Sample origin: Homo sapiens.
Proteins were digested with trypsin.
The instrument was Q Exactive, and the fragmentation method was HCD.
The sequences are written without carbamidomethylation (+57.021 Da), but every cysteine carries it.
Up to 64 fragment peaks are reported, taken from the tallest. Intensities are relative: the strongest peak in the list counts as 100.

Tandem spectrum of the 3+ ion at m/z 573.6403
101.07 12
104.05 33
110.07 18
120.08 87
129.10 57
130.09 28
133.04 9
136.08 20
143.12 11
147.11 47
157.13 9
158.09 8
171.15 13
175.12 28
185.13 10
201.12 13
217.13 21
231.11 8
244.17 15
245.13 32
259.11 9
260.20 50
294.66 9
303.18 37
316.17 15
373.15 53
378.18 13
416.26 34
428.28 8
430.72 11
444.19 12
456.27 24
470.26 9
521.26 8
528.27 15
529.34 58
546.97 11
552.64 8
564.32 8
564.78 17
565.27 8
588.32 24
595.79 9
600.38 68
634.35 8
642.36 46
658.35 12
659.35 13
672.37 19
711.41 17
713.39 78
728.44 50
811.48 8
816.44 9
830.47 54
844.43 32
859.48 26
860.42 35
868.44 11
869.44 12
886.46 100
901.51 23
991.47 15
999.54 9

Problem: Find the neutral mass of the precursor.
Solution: Mass (neutral) 1717.899 Da, computed as (m/z − 1.00728) × 3.

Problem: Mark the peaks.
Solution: [(175.12, "y1 +R"), (303.18, "y3 +GA"), (416.26, "y4 +L"), (529.34, "y5 +L"), (600.38, "y6 +A"), (728.44, "y7 +Q"), (859.48, "y8 +M"), (642.36, "b6"), (713.39, "b7 +A"), (860.42, "b8 +M[+15.9949]"), (430.72, "b8²⁺"), (991.47, "b9 +M"), (595.79, "b11²⁺ +QA"), (158.09, "y1-NH3"), (711.41, "y7-NH3"), (120.08, "b2-NH3²⁺"), (157.13, "internal AL-CO"), (185.13, "internal AL"), (201.12, "internal IS"), (101.07, "imm(Q)"), (104.05, "imm(M)")]

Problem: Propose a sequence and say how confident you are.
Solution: {"VRISADAM[+15.9949]MQALLGAR": "98%"}

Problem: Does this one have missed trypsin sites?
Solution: 1 altogether: after R2.

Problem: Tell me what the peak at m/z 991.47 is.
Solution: The ion at m/z 991.47 is b9, corresponding to the first 9 residues (VRISADAMM), charge 1+.

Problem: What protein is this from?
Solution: Troponin I, cardiac muscle (TNNI3, P19429), residues 147 to 162.